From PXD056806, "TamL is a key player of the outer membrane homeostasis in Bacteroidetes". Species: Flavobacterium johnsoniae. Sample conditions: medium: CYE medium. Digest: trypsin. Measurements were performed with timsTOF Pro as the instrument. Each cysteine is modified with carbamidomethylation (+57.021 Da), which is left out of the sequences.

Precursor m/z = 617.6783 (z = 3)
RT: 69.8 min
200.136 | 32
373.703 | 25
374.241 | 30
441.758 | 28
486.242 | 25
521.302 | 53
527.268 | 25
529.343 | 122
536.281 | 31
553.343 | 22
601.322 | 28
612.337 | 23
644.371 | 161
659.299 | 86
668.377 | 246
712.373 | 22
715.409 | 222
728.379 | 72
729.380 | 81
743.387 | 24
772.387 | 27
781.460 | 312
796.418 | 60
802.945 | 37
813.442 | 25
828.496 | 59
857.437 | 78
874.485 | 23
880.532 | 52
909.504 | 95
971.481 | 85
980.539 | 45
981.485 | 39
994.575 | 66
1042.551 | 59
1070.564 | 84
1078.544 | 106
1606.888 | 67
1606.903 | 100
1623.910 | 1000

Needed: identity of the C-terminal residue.
Lysine, K.

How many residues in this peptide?
It has 15 residues.

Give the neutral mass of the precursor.
The neutral mass is 1850.013 Da, from (m/z − 1.00728) × 3.

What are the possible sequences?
{"TKLEEQQNVLFFNIK": "90%"}

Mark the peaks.
  374.241 y3
  521.302 y4
  668.377 y5
  781.460 y6
  880.532 y7
  994.575 y8
  601.322 b5
  729.380 b6
  857.437 b7
  971.481 b8
  486.242 b8 2+
  1070.564 b9
  796.418 b13 2+
  527.268 b9-NH3 2+
  1042.551 a9
Likely also present: HYLMNIPTNDIDLYK/3 at m/z 617.31, with b5 659.299, b6 772.387, y8 981.485, y9 1078.544